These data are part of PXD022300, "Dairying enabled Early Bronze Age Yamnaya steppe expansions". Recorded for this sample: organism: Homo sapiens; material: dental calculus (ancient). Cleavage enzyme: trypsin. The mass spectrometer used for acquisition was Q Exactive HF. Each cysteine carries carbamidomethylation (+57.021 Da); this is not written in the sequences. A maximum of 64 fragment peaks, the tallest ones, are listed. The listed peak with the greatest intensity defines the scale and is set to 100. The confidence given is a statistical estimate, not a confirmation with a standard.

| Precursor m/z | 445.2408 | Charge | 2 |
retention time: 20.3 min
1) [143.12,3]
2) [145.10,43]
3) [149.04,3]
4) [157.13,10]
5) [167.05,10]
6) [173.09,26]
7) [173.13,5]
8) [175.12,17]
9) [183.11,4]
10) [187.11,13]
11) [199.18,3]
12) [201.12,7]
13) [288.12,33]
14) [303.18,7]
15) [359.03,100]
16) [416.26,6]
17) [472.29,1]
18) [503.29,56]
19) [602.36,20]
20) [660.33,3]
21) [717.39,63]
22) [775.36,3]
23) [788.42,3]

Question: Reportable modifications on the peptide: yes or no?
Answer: No.

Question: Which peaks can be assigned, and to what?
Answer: 175.12 y1, 303.18 y3, 416.26 y4, 503.29 y5, 602.36 y6, 717.39 y7, 788.42 y8, 173.09 b2, 288.12 b3, 145.10 a2, 173.13 internal SI-CO, 183.11 internal SI-H2O, 187.11 internal VS, 201.12 internal SI

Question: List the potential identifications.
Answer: TADVSIAGR
Posterior probability: 0.99

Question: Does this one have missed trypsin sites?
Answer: It has none.

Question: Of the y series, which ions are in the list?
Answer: y1, y3, y4, y5, y6, y7 and y8.